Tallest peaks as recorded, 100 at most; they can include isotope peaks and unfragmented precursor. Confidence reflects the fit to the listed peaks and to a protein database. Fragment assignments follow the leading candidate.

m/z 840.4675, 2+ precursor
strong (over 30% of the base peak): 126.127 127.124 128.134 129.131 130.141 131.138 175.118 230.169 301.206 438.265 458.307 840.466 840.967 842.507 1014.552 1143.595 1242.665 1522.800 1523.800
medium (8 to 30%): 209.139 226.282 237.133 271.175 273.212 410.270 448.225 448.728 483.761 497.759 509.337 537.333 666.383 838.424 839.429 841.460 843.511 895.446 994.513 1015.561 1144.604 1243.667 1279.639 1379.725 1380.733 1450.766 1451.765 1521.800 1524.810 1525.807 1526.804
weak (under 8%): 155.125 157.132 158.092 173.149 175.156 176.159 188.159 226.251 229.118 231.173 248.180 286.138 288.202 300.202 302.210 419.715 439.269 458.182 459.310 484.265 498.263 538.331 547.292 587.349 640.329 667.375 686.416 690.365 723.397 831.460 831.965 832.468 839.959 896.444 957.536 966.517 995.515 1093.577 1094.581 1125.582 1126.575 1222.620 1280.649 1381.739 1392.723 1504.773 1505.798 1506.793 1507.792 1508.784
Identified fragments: 175.118 [y1], 288.202 [y2], 458.307 [y4], 587.349 [y5], 686.416 [y6], 842.507 [y8], 957.536 [y9], 1014.552 [y10], 1143.595 [y11], 1242.665 [y12], 1379.725 [y13], 690.365 [y13 2+], 301.206 [b1], 438.265 [b2], 537.333 [b3], 666.383 [b4], 723.397 [b5], 838.424 [b6], 895.446 [b7], 448.225 [b7 2+], 994.513 [b8], 497.759 [b8 2+], 1093.577 [b9], 547.292 [b9 2+], 1222.620 [b10], 1279.639 [b11], 640.329 [b11 2+], 1392.723 [b12], 1505.798 [b13], 158.092 [y1-NH3], 271.175 [y2-NH3], 1125.582 [y11-H2O], 273.212 [a1], 410.270 [a2], 509.337 [a3], 966.517 [a8], 831.460 [precursor-H2O 2+], 840.466 [precursor 2+], 209.139 [internal HV-CO], 229.118 [internal VE], 237.133 [internal HV], 286.138 [internal VEG], 230.169 [whole tag], 126.127 [tag reporter], 127.124 [tag reporter], 128.134 [tag reporter], 129.131 [tag reporter], 130.141 [tag reporter], 131.138 [tag reporter], 231.173 [whole tag iso1], 302.210 [b1 iso1], 439.269 [b2 iso1], 448.728 [b7 2+ iso1], 459.310 [y4 iso1], 498.263 [b8 2+ iso1], 831.965 [precursor-H2O 2+ iso1], 832.468 [precursor-H2O 2+ iso2], 839.429 [b6 iso1], 840.967 [precursor 2+ iso1], 843.511 [y8 iso1], 896.444 [b7 iso1], 995.515 [b8 iso1], 1015.561 [y10 iso1], 1094.581 [b9 iso1], 1144.604 [y11 iso1], 1243.667 [y12 iso1], 1280.649 [b11 iso1], 1380.733 [y13 iso1], 1381.739 [y13 iso2], 1506.793 [b13 iso1], 1507.792 [b13 iso2], 1508.784 [b13 iso3]
Assignment: (tmt)-AHVEGDGVVEGIIR
Posterior probability: 99%
Intensity explained: 84%; Backbone bonds with an ion: 13 of 13; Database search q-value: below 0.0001; Protein's organism: Homo sapiens; Observed mass: 1678.920 Da; Residues whose order the peaks leave open: none

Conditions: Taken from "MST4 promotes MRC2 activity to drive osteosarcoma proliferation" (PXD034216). The sample was sourced from Homo sapiens. Recorded for this sample: strain: SaOS-2; material: osteosarcoma cells; tmt mix: MST4 overexpression and empty vector control, three replicates each. Digestion of the proteins employed trypsin. Fragmentation: HCD; instrument: Orbitrap Fusion.